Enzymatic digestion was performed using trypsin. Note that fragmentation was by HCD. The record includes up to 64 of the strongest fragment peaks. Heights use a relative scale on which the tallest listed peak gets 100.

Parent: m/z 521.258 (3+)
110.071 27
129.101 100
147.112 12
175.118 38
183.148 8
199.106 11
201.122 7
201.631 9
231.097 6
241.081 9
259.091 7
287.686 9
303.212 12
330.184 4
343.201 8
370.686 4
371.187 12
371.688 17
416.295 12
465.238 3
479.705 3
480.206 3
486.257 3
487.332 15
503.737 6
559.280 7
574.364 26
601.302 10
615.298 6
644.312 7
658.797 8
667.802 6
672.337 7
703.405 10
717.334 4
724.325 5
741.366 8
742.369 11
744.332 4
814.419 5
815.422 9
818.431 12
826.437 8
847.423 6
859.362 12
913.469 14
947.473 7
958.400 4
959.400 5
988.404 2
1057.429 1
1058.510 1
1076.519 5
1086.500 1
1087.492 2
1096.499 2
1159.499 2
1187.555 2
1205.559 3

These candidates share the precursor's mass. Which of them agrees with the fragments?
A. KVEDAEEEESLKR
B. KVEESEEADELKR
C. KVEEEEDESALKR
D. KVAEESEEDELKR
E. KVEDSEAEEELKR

C, sequence KVEEEEDESALKR.

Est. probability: 0.99
Identified fragments: 175.12 is y1+ +R | 303.21 is y2+ +K | 416.30 is y3+ +L | 487.33 is y4+ +A | 574.36 is y5+ +S | 287.69 is y5++ | 703.41 is y6+ +E | 818.43 is y7+ +D | 947.47 is y8+ +E | 1076.52 is y9+ +E | 1205.56 is y10+ +E | 667.80 is y11++ +E | 717.33 is y12++ +V | 486.26 is b4+ | 615.30 is b5+ +E | 744.33 is b6+ +E | 859.36 is b7+ +D | 988.40 is b8+ +E | 343.20 is y6-H2O++ | 465.24 is y8-H2O++ | 1058.51 is y9-H2O+ | 1187.56 is y10-H2O+ | 658.80 is y11-H2O++ | 1057.43 is b9-H2O+